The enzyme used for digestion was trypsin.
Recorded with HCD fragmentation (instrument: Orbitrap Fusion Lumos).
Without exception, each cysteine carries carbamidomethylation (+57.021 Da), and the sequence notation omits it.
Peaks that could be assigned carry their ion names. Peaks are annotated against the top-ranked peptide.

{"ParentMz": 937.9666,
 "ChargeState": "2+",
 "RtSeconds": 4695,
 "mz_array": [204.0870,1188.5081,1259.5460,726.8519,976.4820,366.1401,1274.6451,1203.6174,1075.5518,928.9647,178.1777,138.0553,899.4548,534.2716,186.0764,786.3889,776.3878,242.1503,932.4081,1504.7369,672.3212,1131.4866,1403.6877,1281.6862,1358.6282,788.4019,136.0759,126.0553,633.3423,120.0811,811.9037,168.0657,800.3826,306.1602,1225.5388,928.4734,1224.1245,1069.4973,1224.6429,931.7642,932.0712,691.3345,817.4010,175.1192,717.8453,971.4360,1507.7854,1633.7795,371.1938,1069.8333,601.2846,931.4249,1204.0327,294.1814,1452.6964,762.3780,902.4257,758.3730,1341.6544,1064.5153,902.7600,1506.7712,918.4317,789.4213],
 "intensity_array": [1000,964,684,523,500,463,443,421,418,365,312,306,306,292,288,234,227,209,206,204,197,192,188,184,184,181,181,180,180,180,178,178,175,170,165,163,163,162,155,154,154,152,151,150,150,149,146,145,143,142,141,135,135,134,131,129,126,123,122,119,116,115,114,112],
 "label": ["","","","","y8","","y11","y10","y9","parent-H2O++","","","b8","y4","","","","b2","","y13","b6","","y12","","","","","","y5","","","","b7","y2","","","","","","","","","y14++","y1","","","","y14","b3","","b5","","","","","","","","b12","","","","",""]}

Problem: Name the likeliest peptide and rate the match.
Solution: LQQ[Deamidated]TQ[Deamidated]AQVDEVVDIMR (confident, 98%)

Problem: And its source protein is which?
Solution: Vesicle-associated membrane protein 2 (VAMP2, P63027, Homo sapiens), residues 32 to 47; it is shared, with other genes numbering 3.

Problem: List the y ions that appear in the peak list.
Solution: y1, y2, y4, y5, y8, y9, y10, y11, y12, y13 and y14.

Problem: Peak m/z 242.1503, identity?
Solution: It is b2 at m/z 242.1503: the first 2 residues (LQ), charge 1+.